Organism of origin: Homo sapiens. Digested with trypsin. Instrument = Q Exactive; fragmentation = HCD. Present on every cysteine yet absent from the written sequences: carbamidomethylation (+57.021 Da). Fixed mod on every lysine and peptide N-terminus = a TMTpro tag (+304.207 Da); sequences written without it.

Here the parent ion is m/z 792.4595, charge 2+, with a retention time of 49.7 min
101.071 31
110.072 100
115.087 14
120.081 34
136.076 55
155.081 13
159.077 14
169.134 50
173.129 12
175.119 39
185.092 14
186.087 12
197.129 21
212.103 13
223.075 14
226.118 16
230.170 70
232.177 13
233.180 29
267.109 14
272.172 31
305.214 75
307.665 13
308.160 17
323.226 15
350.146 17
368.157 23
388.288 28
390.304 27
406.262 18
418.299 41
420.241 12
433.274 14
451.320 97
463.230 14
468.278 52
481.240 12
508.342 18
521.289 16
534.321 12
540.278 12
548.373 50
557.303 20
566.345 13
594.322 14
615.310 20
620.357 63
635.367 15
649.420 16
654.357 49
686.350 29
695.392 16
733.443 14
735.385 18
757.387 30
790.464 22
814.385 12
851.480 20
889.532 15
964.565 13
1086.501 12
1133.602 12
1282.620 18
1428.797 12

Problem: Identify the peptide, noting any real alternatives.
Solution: LSDIGVEDK
Estimated confidence: high

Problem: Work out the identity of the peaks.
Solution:
tag ion 305.214
a1 390.304
b1 418.299
y1 451.320
y2 566.345
b3 620.357
y3 695.392
b4 733.443
b5 790.464
y5 851.480
b6 889.532
y6 964.565
b8 1133.602

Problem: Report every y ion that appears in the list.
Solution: y1, y2, y3, y5 and y6.